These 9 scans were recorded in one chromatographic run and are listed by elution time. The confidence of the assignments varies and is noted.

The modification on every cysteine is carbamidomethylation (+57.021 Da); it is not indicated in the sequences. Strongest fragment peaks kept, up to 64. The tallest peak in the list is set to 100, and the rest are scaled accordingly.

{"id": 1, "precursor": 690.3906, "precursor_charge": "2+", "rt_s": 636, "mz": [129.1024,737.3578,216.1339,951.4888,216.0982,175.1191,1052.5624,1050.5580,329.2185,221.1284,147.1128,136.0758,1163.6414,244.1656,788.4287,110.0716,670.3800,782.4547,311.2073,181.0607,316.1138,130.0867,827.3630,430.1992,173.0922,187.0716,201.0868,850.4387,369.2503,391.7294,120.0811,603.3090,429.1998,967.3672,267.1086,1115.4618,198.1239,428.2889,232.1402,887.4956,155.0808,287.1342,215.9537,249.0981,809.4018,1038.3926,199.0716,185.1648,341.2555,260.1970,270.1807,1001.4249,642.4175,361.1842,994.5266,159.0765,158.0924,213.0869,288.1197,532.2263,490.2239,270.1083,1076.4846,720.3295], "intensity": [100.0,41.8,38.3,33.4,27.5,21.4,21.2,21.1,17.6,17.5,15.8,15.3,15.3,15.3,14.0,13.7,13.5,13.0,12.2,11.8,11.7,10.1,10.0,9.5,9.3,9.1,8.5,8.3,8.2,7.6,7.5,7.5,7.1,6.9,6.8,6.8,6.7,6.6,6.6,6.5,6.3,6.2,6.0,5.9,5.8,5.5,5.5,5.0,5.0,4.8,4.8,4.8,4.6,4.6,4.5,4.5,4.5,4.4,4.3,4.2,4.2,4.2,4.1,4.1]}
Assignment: SKLVTIPSNTYR picked at isotope +1 - high
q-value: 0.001 | From protein: Peptide N-acetyl-beta-D-glucosaminyl asparaginase amidase A N-terminal domain-containing protein (LOC100827064, I1HJQ7)
Assignments: 737.36 -> y6+ | 216.13 -> b2+ | 951.49 -> y8+ | 175.12 -> y1+ | 1050.56 -> y9+ | 329.22 -> b3+ | 136.08 -> immonium Y | 1163.64 -> y10+ | 311.21 -> b3-H2O+ | 850.44 -> y7+ | 198.12 -> b2-H2O+ | 428.29 -> b4+ | 341.26 -> int(KLV) | 642.42 -> b6+ | 158.09 -> y1-NH3+ | 720.33 -> y6-NH3+

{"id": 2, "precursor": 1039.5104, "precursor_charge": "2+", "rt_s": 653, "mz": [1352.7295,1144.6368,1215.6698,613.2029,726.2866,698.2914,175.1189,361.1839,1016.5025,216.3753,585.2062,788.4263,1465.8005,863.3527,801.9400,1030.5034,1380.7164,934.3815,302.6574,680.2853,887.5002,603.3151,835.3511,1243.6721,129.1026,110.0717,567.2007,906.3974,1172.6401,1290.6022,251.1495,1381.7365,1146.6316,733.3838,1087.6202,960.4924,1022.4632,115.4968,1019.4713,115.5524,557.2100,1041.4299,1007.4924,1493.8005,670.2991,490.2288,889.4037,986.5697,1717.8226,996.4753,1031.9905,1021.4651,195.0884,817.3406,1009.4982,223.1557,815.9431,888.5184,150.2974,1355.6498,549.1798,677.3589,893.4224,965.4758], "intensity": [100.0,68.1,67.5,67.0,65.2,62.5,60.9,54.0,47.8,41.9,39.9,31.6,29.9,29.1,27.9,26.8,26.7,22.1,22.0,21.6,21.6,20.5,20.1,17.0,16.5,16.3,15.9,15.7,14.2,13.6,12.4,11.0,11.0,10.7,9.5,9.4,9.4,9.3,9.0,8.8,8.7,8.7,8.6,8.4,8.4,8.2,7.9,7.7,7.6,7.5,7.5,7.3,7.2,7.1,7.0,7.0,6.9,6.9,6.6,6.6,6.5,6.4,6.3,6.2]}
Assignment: MS[+27.9949]GGDHIHAGTVVGKLEGER - medium; or [+27.9949]-MSGGDHIHAGTVVGKLEGER - very low
Assignments (top candidate): 1352.73 -> y13+ | 1144.64 -> y11+ | 1215.67 -> y12+ | 613.20 -> b6+ | 726.29 -> b7+ | 698.29 -> a7+ | 175.12 -> y1+ | 361.18 -> y3+ | 585.21 -> a6+ | 788.43 -> y7+ | 1465.80 -> y14+ | 863.35 -> b8+ | 801.94 -> y15++ | 1030.50 -> p-H2O++ | 934.38 -> b9+ | 887.50 -> y8+ | 603.32 -> y5+ | 835.35 -> a8+ | 110.07 -> immonium H | 1290.60 -> b13+ | 251.15 -> int(HI) | 1087.62 -> y10+ | 490.23 -> y4+ | 986.57 -> y9+ | 1717.82 -> b17+ | 223.16 -> int(HI-CO) | 965.48 -> y19-NH3++

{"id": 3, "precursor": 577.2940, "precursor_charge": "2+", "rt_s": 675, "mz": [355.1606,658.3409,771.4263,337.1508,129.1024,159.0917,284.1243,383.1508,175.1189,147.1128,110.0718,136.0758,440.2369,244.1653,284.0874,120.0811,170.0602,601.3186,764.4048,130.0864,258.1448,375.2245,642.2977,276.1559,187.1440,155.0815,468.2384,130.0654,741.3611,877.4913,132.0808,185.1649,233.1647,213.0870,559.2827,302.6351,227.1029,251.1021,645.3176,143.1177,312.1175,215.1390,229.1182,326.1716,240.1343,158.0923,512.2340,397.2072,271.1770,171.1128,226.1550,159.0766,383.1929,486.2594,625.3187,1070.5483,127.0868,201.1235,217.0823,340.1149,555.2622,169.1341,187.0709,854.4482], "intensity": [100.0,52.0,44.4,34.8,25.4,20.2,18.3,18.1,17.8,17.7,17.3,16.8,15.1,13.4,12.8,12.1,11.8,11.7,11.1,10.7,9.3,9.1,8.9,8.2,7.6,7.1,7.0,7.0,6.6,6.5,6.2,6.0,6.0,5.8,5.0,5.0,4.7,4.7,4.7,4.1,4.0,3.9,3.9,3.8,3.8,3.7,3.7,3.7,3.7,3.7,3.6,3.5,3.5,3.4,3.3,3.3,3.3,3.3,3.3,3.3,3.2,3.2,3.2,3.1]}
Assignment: ADD[-18.0106]VIGPEVEK - medium; or AD[-18.0106]DVIGPEVEK - very low
From protein: Phosphoglycerate kinase (LOC100831948, I1HI25)
Assignments (top candidate): 355.16 -> a4+ | 658.34 -> y6+ | 771.43 -> y7+ | 129.10 -> y1-H2O+ | 284.12 -> int(GPE) | 383.15 -> b4+ | 147.11 -> y1+ | 284.09 -> b3+ | 601.32 -> y5+ | 130.09 -> y1-NH3+ | 258.14 -> y2-H2O+ | 375.22 -> y3+ | 276.16 -> y2+ | 312.12 -> int(DD[-18.0106]V) | 326.17 -> int(PEV) | 397.21 -> int(IGPE) | 159.08 -> a2+ | 383.19 -> int(GPEV) | 486.26 -> y4-H2O+ | 187.07 -> b2+

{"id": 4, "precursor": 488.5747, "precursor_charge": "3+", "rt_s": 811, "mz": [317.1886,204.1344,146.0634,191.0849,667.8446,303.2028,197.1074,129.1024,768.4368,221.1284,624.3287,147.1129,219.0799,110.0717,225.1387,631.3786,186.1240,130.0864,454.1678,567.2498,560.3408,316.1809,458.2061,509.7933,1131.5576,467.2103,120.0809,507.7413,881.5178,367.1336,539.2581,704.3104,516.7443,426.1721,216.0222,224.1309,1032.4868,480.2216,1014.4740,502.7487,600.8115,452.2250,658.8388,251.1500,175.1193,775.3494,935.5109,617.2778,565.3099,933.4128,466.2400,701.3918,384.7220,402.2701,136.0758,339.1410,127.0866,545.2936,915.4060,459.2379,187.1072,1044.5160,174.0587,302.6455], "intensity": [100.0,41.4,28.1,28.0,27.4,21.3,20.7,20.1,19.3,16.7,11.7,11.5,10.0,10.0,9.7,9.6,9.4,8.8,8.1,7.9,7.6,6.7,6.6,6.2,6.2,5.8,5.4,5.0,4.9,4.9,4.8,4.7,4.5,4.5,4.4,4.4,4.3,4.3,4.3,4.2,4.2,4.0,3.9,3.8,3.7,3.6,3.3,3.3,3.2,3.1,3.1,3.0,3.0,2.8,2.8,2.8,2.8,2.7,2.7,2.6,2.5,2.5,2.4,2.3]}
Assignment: unknown

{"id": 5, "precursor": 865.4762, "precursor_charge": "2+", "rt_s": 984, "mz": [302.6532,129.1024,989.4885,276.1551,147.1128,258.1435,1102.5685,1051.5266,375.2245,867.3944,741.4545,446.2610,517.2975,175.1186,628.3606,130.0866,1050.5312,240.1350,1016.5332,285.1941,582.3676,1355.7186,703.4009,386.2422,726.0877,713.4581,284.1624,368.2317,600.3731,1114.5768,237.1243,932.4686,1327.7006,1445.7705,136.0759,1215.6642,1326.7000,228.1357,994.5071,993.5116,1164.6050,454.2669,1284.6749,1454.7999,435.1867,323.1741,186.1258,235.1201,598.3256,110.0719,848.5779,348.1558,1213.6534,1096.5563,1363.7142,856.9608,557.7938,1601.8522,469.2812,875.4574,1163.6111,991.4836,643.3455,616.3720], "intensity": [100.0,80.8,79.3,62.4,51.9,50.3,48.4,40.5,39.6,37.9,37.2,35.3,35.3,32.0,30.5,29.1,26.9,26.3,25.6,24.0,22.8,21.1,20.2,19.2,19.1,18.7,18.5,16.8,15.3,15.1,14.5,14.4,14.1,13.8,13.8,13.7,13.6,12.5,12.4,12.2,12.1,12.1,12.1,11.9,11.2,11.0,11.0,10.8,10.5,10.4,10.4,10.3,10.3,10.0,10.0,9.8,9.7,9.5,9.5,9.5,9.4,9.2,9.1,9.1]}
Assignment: KGVTT[+27.9949]IIGGGDSVAAVEK - medium
Assignments: 129.10 -> y1-H2O+ | 989.49 -> y11+ | 276.16 -> y2+ | 147.11 -> y1+ | 258.14 -> y2-H2O+ | 1102.57 -> y12+ | 375.22 -> y3+ | 741.45 -> b7+ | 446.26 -> y4+ | 517.30 -> y5+ | 628.36 -> b6+ | 130.09 -> y1-NH3+ | 285.19 -> b3+ | 1355.72 -> b15+ | 703.40 -> y7+ | 386.24 -> b4+ | 713.46 -> a7+ | 368.23 -> b4-H2O+ | 600.37 -> a6+ | 1114.58 -> b12+ | 932.47 -> y10+ | 1327.70 -> y14-H2O+ M+1 | 1445.77 -> y15+ | 1215.66 -> y13+ | 1326.70 -> y14-H2O+ | 228.14 -> int(IGG) | 1284.67 -> b14+ | 1454.80 -> b16+ | 186.13 -> b2+ | 598.33 -> b13-H2O++ | 1213.65 -> b13+ | 1096.56 -> b12-H2O+ | 856.96 -> p-NH3++ | 557.79 -> b12++ | 1601.85 -> y17+ | 875.46 -> y9+ | 616.37 -> y6+

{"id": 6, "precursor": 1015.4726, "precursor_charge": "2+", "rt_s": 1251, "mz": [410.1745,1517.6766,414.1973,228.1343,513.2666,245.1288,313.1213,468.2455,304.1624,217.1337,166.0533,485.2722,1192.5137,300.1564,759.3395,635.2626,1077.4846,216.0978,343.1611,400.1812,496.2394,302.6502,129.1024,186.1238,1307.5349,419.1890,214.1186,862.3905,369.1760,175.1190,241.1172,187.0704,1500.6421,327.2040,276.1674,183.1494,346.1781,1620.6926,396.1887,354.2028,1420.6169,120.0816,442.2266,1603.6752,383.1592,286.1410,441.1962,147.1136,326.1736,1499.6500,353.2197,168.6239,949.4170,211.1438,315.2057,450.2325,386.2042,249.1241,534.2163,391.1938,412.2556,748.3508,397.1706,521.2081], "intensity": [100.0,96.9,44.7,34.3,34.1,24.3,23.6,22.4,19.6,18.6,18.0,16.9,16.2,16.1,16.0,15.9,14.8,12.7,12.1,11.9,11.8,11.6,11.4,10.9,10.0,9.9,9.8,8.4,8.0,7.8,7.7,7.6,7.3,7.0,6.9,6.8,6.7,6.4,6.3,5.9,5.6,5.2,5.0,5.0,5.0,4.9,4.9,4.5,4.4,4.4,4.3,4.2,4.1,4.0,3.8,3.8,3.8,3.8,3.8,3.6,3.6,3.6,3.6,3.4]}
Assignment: ADLNVPLDDSQNITDDT[+27.9949]R - fairly high
Precursor mass error: +3.5 ppm | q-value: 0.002 | From protein: Phosphoglycerate kinase (LOC100831948, I1HI25)
Assignments: 1517.68 -> y13+ | 414.20 -> b4+ | 228.13 -> int(LN) | 513.27 -> b5+ | 304.16 -> y2+ | 485.27 -> a5+ | 1192.51 -> y10+ | 300.16 -> b3+ | 759.34 -> y13++ | 635.26 -> y5+ | 1077.48 -> y9+ | 216.10 -> int(SQ) | 343.16 -> int(DLN) | 496.24 -> b5-NH3+ | 186.12 -> int(NV-CO) | 1307.53 -> y11+ | 419.19 -> y3+ | 214.12 -> int(NV) | 862.39 -> y7+ | 175.12 -> y1+ | 187.07 -> b2+ | 1500.64 -> y13-NH3+ | 327.20 -> int(LNV) | 183.15 -> int(PL-CO) | 396.19 -> b4-H2O+ | 1420.62 -> y12+ | 442.23 -> int(DLNV) | 441.20 -> int(PLDD) | 326.17 -> int(PLD) | 1499.65 -> y13-H2O+ | 211.14 -> int(PL) | 386.20 -> a4+ | 534.22 -> y4+ | 748.35 -> y6+ | 397.17 -> b4-NH3+

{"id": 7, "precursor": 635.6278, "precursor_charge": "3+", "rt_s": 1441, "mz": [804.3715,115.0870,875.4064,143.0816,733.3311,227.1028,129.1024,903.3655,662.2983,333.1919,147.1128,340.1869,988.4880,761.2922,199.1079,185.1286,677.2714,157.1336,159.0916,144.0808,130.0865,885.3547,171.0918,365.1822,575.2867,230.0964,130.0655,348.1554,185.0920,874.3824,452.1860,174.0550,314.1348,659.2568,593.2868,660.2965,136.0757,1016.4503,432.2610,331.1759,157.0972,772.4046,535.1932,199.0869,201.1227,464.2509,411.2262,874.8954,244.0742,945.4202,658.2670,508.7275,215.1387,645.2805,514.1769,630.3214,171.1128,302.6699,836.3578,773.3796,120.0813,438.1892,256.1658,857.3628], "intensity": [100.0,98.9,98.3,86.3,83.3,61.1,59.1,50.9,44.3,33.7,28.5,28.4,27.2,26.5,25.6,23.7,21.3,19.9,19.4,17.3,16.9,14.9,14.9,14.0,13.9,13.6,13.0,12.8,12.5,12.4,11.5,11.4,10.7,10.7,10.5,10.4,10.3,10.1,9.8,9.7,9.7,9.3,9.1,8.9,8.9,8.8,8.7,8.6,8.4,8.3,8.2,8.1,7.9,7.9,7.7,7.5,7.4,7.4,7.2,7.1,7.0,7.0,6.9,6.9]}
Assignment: none found

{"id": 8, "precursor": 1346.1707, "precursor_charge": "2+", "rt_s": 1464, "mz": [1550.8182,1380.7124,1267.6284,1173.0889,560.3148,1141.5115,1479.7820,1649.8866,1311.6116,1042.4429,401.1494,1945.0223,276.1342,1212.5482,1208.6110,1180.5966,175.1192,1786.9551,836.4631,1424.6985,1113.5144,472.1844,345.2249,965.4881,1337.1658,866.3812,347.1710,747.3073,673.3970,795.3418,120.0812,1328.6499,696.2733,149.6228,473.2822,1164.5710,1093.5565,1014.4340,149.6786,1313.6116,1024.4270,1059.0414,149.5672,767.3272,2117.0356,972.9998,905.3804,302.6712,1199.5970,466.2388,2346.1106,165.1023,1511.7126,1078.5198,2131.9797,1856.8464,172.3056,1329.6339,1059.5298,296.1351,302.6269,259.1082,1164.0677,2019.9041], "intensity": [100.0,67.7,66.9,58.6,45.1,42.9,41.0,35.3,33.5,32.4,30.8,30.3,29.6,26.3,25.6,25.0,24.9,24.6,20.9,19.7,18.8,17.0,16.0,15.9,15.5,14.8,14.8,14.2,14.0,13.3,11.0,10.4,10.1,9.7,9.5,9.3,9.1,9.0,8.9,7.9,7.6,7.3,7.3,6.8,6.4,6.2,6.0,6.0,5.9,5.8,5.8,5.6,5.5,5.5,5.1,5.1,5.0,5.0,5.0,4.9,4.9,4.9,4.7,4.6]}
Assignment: FQAPMGDGTHVAVLSSQEYISQGLR - high
Precursor mass error: +5.4 ppm | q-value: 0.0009 | From protein: Ribulose bisphosphate carboxylase/oxygenase activase, chloroplastic (LOC100836073, I1IJ15)
Assignments: 1550.82 -> y14+ | 1380.71 -> y12+ | 1267.63 -> y11+ | 1173.09 -> y22++ | 560.31 -> y5+ | 1141.51 -> b11+ | 1479.78 -> y13+ | 1649.89 -> y15+ | 1311.61 -> b13+ | 1042.44 -> b10+ | 401.15 -> int(PMGD) | 1945.02 -> y18+ | 276.13 -> b2+ | 1212.55 -> b12+ | 1208.61 -> y23++ | 1180.60 -> y10+ | 175.12 -> y1+ | 1786.96 -> y16+ | 836.46 -> y7+ | 1424.70 -> b14+ | 1113.51 -> a11+ | 345.22 -> y3+ | 1337.17 -> p-H2O++ | 347.17 -> b3+ | 747.31 -> b7+ | 673.40 -> y6+ | 120.08 -> immonium F | 473.28 -> y4+ | 1164.57 -> y22-NH3++ | 1093.56 -> y9+ | 1024.43 -> b10-H2O+ | 1059.04 -> y20++ | 973.00 -> y18++ | 905.38 -> b9+ | 1199.60 -> y23-H2O++ | 1511.71 -> b15+ | 296.14 -> int(GTH) | 259.11 -> b2-NH3+ | 1164.07 -> y22-H2O++

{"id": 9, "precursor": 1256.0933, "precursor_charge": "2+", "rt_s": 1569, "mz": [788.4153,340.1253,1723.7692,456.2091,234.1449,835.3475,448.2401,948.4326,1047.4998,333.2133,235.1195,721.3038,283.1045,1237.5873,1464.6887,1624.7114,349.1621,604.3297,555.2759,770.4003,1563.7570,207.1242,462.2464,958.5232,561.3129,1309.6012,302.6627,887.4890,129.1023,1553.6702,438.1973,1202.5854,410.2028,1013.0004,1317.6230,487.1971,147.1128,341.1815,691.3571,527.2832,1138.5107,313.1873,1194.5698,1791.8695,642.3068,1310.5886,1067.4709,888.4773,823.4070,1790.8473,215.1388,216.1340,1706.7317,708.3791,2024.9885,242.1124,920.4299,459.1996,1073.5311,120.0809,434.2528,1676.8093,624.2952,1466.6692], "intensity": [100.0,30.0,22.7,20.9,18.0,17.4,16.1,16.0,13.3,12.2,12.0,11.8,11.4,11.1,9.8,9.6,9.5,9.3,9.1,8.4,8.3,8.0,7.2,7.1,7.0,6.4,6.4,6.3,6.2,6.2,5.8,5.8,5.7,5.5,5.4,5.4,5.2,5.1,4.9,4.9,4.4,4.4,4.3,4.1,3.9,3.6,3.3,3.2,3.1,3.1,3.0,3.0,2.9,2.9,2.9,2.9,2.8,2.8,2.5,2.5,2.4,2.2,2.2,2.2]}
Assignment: N[-17.0265]NAGFPHNIVFDEDAVPSGVDVSK - very low; or NN[-17.0265]AGFPHNIVFDEDAVPSGVDVSK - very low
Assignments (top candidate): 788.42 -> y8+ | 340.13 -> b4+ | 1723.77 -> b16+ | 456.21 -> int(PSGVD) | 234.14 -> y2+ | 835.35 -> b8+ | 448.24 -> y4+ | 948.43 -> b9+ | 1047.50 -> b10+ | 333.21 -> y3+ | 235.12 -> int(PH) | 721.30 -> b7+ | 283.10 -> b3+ | 1464.69 -> y14+ | 1624.71 -> b15+ | 349.16 -> int(PHN) | 604.33 -> y6+ | 555.28 -> int(PSGVDV) | 770.40 -> y8-H2O+ | 1563.76 -> y15+ | 207.12 -> int(PH-CO) | 462.25 -> int(PHNI) | 958.52 -> y10+ | 561.31 -> int(PHNIV) | 1309.60 -> b12+ | 887.49 -> y9+ | 129.10 -> y1-H2O+ | 1553.67 -> b14+ | 1202.59 -> y12+ | 1013.00 -> y19++ | 1317.62 -> y13+ | 487.20 -> b5+ | 147.11 -> y1+ | 341.18 -> int(VPSG) | 691.36 -> y7+ | 1194.57 -> b11+ | 216.13 -> y2-H2O+ | 1706.73 -> b16-NH3+ | 708.38 -> int(PHNIVF) | 2024.99 -> y19+ | 242.11 -> int(PSG) | 459.20 -> a5+ | 120.08 -> immonium F

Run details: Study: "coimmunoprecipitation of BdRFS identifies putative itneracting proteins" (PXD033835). The sample was sourced from Brachypodium distachyon. Conditions of this sample: material: leaf; health: healthy; extract: co-immunoprecipitation eluate, in-gel trypsin digest. The peptides result from digestion with trypsin. Instrument: Q Exactive HF; fragmentation: HCD.